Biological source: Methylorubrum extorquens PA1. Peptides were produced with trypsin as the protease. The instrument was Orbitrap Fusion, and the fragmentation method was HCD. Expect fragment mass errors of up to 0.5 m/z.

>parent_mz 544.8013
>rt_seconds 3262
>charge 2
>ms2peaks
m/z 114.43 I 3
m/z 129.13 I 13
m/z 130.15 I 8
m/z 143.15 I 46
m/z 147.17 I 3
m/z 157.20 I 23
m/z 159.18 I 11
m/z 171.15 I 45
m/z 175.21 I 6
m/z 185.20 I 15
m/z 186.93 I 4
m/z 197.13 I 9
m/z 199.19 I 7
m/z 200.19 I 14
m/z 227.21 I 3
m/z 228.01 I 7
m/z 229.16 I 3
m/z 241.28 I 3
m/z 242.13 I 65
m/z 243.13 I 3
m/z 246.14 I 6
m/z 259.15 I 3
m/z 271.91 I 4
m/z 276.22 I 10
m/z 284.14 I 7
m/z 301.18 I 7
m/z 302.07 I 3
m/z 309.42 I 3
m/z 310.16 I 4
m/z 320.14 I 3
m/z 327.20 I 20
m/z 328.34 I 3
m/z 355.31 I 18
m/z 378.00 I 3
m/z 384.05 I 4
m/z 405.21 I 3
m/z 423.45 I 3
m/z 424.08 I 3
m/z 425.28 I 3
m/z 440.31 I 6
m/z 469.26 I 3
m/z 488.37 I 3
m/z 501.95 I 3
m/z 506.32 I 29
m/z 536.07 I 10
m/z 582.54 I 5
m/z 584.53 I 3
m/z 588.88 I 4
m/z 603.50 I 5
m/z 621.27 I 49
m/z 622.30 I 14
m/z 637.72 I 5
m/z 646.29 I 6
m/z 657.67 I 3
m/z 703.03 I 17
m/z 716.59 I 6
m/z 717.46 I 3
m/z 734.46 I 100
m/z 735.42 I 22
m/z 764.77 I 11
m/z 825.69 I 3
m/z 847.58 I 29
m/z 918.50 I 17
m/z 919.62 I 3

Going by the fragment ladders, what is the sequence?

The precursor's neutral mass is 1087.588 Da, given m/z 544.8013 and charge 2+.

y ladder from the C-terminus, baseline water + proton = 19.018:
y1 175.21: +156.19 = R
y2 276.22: +101.01 = T
y3 405.21: +128.99 = E
y4 506.32: +101.11 = T
y5 621.27: +114.95 = D
y6 734.46: +113.19 = L/I
y7 847.58: +113.12 = L/I
y8 918.50: +70.92 = A
Intact peptide (MH+) less the final y ion: 170.10 = a mass that would fit A + V, or G + L/I

The b-ion series, read from the N-terminus, with a start of 1.007 (one proton):
b2 171.15: +170.14 = a mass that would fit A + V, or G + L/I
b3 242.13: +70.98 = A
b4 355.31: +113.18 = L/I

Together the steps give [170.14 Da]ALLDTETR, with each open stretch written as its mass. I and L are not distinguished.

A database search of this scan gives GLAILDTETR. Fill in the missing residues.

The gap of 170.14 is GL, calculated 170.106.
Peptide mass: 1087.587 Da (calculated).

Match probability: 99%
Fragment ions: 143.15: a2, 157.20: y1-H2O, 171.15: b2, 175.21: y1, 242.13: b3, 259.15: y2-NH3, 276.22: y2, 327.20: a4, 355.31: b4, 405.21: y3, 488.37: y4-H2O, 506.32: y4, 536.07: precursor-H2O^2, 621.27: y5, 622.30: y5+i, 734.46: y6, 735.42: y6+i, 847.58: y7, 918.50: y8, 919.62: y8+i